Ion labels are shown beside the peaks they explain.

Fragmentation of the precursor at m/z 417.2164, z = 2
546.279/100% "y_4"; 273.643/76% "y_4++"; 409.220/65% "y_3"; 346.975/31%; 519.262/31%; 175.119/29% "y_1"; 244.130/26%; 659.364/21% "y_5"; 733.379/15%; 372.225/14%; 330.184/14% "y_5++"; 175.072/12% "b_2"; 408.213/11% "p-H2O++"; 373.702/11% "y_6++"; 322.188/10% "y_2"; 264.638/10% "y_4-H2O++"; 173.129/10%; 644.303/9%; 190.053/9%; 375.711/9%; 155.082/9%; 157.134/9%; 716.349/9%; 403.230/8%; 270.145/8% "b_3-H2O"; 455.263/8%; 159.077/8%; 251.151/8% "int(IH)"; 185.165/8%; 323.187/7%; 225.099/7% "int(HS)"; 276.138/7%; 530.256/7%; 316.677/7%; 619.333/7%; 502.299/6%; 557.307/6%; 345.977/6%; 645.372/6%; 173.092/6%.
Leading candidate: SSIHSFR, very high, 99%
Monoisotopic mass: 832.4192 Da
Matched intensity: 58%
Backbone bonds with an ion: 6 of 6
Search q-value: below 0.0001
Neutral mass: 832.418 Da
Residues the ladder does not order: none

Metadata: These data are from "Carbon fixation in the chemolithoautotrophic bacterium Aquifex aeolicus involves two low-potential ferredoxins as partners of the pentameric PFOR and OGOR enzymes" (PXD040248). Taxonomy: Aquifex aeolicus. Conditions of this sample: strain: VF5; material: cells; medium: SME mineral medium with thiosulfate under H2/CO2; time: late exponential phase; extract: total protein extract (5% SDS), S-Trap digestion. The protease used was trypsin. The mass spectrometer used was Q Exactive, with HCD as the fragmentation method.